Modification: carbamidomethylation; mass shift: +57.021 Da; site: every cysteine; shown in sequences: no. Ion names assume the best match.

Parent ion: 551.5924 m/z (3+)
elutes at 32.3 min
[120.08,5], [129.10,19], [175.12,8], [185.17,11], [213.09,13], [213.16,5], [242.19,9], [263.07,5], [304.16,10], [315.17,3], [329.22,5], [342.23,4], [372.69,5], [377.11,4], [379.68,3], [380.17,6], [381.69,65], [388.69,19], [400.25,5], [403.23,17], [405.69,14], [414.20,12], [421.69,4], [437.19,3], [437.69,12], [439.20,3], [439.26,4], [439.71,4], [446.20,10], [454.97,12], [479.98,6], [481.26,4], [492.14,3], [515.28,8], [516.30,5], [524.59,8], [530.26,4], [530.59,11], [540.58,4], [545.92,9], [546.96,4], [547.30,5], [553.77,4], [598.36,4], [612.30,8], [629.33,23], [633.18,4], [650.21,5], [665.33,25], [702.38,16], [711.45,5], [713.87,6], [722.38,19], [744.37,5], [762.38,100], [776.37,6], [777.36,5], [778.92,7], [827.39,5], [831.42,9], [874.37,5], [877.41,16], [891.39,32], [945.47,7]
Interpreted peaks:
762.38 → y6+
381.69 → y6++
891.39 → b8+
665.33 → y5+
629.33 → b6+
388.69 → b7++
403.23 → y3+
877.41 → y7+
213.09 → internal DP
437.69 → b8-NH3++
446.20 → b8++
304.16 → y2+
242.19 → b2+
545.92 → prec-NH3+++
175.12 → y1+
612.30 → b6-NH3+
515.28 → b5+
776.37 → b7+
380.17 → b7-NH3++
827.39 → b8-CH4SO+
329.22 → b3+
120.08 → F immonium
874.37 → b8-NH3+
400.25 → b4+
744.37 → y6-H2O+
263.07 → internal M[+15.9949]D
372.69 → y6-H2O++
530.26 → prec-CH4SO+++
377.11 → internal DNM[+15.9949]
315.17 → b6++
437.19 → b8-H2O++
492.14 → internal DNM[+15.9949]D
439.20 → y7++
379.68 → b7-H2O++
Best candidate: KLSADNM[+15.9949]DPDFVER - 99%
Monoisotopic mass: 1651.7512 Da; Mass error: +2.5 ppm; Intensity explained: 67%; Cleavages seen: 11 of 13; Protein match: Sorting nexin-4 (SNX4, O95219); Organism: Homo sapiens; Order not shown by the fragments: K1-L2, D10-F11

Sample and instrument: Sample origin: Homo sapiens. Fragmentation technique: HCD.